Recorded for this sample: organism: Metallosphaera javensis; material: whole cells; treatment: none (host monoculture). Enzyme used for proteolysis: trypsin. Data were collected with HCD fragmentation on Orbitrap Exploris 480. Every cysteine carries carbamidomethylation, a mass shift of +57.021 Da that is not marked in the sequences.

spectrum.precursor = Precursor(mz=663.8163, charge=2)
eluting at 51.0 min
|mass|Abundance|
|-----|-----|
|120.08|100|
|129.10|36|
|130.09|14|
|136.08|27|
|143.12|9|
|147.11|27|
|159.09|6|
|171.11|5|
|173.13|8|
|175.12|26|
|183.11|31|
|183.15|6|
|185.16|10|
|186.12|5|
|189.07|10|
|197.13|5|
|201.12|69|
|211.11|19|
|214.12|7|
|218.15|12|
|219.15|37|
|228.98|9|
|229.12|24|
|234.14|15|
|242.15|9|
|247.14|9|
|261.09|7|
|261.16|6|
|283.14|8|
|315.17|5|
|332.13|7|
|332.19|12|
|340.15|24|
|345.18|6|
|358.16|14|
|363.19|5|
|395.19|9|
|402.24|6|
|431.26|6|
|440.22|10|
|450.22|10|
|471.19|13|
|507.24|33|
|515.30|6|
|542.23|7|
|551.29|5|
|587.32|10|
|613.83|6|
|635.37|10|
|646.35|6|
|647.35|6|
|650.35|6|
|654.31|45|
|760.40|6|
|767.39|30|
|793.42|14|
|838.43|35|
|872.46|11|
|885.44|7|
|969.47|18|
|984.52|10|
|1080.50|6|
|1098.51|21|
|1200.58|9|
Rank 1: EVEMALFGSESK
Confidence: near certain, 99%
Modified residues: none | Calculated mass: 1325.6173 Da | Mass error: +0.5 ppm | Bonds covered: 10 of 11 | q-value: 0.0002 | Measured neutral mass: 1325.618 Da | Order not fixed by the main ion series: E1-V2
Peak labels: 120.08 -> imm(F), 129.10 -> y1-18, 130.09 -> y1-17, 147.11 -> y1, 201.12 -> a2, 211.11 -> b2-18, 229.12 -> b2, 234.14 -> y2, 261.09 -> int. EM, 261.16 -> int. LF, 332.13 -> int. EMA, 340.15 -> b3-18, 345.18 -> y3-18, 358.16 -> b3, 363.19 -> y3, 450.22 -> y4, 471.19 -> b4-18, 507.24 -> y5, 542.23 -> b5-18, 654.31 -> y6, 767.39 -> y7, 838.43 -> y8, 969.47 -> y9, 1080.50 -> y10-18, 1098.51 -> y10